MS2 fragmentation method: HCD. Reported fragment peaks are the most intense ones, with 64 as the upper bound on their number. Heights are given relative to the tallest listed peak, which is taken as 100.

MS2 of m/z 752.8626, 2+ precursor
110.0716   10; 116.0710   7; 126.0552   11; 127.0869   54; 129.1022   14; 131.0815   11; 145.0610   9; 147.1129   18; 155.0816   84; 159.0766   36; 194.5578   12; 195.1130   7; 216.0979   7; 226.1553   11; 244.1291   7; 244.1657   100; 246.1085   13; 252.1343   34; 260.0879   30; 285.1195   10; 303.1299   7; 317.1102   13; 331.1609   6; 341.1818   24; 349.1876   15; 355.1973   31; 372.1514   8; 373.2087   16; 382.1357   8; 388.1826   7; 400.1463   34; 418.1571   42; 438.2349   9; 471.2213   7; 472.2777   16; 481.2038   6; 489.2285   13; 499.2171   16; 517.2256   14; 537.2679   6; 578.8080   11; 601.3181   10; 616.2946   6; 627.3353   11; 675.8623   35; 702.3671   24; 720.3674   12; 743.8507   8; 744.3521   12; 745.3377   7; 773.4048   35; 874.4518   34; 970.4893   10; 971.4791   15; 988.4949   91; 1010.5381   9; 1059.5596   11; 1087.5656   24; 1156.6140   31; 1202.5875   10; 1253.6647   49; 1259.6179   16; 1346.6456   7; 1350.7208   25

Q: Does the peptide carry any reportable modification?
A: None.

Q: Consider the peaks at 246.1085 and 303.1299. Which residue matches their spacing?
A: The distance between the peaks is 57.0214, which fits the residue mass of glycine (G), 57.0215.

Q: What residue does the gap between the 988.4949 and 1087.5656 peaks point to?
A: A difference of 99.0707 is observed; it matches valine (V), residue mass 99.0684.

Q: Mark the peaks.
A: 129.10 y1-H2O, 131.08 a2, 145.06 int(GS), 147.11 y1, 159.08 b2, 216.10 int(NT), 226.16 y2-H2O, 244.17 y2, 246.11 b3, 260.09 int(SGD), 285.12 b4-H2O, 303.13 b4, 317.11 int(GSGD), 355.20 y3-H2O, 373.21 y3, 388.18 int(NTAT), 400.15 b5-H2O, 418.16 b5, 472.28 y4, 489.23 a6, 499.22 b6-H2O, 517.23 b6, 601.32 y5, 702.37 y6, 743.85 precursor-H2O++, 744.35 precursor-NH3++, 773.40 y7, 874.45 y8, 970.49 y9-H2O, 988.49 y9, 1087.57 y10, 1202.59 y11, 1259.62 y12, 1346.65 y13

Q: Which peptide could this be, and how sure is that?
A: TGSGDVNTATEVEPK (99%)